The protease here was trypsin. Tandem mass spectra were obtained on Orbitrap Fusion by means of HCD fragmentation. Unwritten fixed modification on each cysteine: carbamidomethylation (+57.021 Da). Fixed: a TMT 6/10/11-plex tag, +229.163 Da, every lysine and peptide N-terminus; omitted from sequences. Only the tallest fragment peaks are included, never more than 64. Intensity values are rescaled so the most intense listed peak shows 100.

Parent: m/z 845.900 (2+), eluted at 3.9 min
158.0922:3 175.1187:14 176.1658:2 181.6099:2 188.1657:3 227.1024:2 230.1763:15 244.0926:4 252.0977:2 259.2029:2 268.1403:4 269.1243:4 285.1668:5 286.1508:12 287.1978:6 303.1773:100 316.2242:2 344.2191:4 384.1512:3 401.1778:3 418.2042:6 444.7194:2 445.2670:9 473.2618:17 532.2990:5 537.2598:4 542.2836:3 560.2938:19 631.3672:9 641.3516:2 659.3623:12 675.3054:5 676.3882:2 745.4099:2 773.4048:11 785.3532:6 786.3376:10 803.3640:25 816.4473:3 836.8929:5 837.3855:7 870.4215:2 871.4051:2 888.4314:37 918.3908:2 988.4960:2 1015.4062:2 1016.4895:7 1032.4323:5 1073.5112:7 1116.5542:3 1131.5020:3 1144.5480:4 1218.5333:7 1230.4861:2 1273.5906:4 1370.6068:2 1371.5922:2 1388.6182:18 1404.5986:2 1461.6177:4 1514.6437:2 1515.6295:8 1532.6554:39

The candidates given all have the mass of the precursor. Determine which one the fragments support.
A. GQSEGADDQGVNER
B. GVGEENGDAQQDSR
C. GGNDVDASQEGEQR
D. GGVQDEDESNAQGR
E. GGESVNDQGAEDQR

GGESVNDQGAEDQR, labeled E. b and y ions that find a matching peak: 4 for A, 2 for B, 6 for C, 3 for D and 21 for E.

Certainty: 0.99
Annotation: y1-NH3 = 158.09 | y1 = 175.12 | int. DQ = 244.09 | y2-H2O = 285.17 | y2-NH3 = 286.15 | y2 = 303.18 | a2 = 316.22 | b2 = 344.22 | y3-NH3 = 401.18 | y3 = 418.20 | a3 = 445.27 | b3 = 473.26 | a4 = 532.30 | b4-H2O = 542.28 | b4 = 560.29 | a5 = 631.37 | b5-H2O = 641.35 | b5 = 659.36 | y6 = 675.31 | a6 = 745.41 | b6 = 773.40 | y7-H2O = 785.35 | y7-NH3 = 786.34 | y7 = 803.36 | p-H2O++ = 836.89 | p-NH3++ = 837.39 | b7-H2O = 870.42 | b7-NH3 = 871.41 | b7 = 888.43 | y8 = 918.39 | a8 = 988.50 | y9-NH3 = 1015.41 | b8 = 1016.49 | y9 = 1032.43 | b9 = 1073.51 | a10 = 1116.55 | y10 = 1131.50 | b10 = 1144.55 | y11 = 1218.53 | b11 = 1273.59 | b12-H2O = 1370.61 | b12-NH3 = 1371.59 | b12 = 1388.62 | y13 = 1404.60